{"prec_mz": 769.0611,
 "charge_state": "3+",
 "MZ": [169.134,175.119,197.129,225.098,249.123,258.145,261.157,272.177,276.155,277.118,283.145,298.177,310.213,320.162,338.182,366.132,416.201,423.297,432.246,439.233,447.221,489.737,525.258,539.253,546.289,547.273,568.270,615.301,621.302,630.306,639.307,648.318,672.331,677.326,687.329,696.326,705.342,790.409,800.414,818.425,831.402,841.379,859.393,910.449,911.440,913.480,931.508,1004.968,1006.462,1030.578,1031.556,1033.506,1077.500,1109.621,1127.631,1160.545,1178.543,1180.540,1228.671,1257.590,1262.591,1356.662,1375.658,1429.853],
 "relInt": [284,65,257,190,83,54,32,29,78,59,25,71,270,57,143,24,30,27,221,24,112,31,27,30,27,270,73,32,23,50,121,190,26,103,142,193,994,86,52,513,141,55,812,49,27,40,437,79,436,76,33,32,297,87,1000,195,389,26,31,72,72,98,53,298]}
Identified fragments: y11 (1127.63), y7 (705.34), b8 (859.39), y8 (818.43), y9 (931.51), b9 (1006.46), b11 (1178.54), b10 (1077.50), internal-PV-CO (169.13), internal-PVL (310.21), y5 (547.27), internal-PV (197.13), y4 (432.25), b11-H2O (1160.55), b7 (696.33), y6 (648.32), b2 (225.10), b3 (338.18), y7-H2O (687.33), a8 (831.40), b6 (639.31), b13-H2O (1356.66), y11-H2O (1109.62), y2 (276.16), y10 (1030.58), b5 (568.27), b12-H2O (1257.59), internal-TPV (298.18), b6++ (320.16), b8-H2O (841.38), y2-H2O (258.15), y8-H2O (800.41), y6-H2O (630.31), y12 (1228.67), b10++ (539.25), internal-PVLL (423.30), b4 (439.23), b6-H2O (621.30)
Peptide matches:
1) SHLTEAGYFATPVLLGTN(deam)GVEK 98%
Monoisotopic mass: 2304.1638 Da; Mass error: -1.0 ppm; Share of listed intensity explained: 85%; Bond coverage: 18 of 21; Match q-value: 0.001; Protein match: Malate dehydrogenase (NEMVEDRAFT_v1g215948, A7SQS1); Protein positions: 198-219; Organism: Nematostella vectensis; Neutral mass: 2304.161 Da; Order not shown by the fragments: S1-H2, G19-V20, E21-K22

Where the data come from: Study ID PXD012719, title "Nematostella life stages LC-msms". Species: Nematostella vectensis. Digest: trypsin. The experiment used Q Exactive as its mass spectrometer. The peak lists were processed by MaxQuant, which moves fragments of known charge to their 1+ m/z.